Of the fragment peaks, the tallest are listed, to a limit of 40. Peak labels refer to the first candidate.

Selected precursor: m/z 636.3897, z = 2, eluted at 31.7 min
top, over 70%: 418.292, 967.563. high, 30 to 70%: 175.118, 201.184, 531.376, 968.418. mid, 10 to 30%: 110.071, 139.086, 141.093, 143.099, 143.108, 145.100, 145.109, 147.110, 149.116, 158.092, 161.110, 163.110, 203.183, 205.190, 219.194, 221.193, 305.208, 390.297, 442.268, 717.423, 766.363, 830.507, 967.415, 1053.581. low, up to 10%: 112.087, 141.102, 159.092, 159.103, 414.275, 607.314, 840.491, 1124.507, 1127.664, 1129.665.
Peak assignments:
m/z 175.118: y1 +R
m/z 717.423: y6
m/z 830.507: y7 +L
m/z 442.268: b1 +[+304.2054]-H
m/z 158.092: y1-NH3
m/z 414.275: a1
m/z 110.071: imm H
m/z 112.087: imm R-NH3
Candidate: [+304.2054]-HLNITLTR - probable, 90%
Precursor error: -1.2 ppm | Share of listed intensity explained: 19% | Backbone bonds with an ion: 3 of 7 | Measured neutral mass: 1270.765 Da

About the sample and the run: The sample originates from Triticum aestivum. The peptides come from proteins digested with trypsin. Which instrument? Q Exactive HF.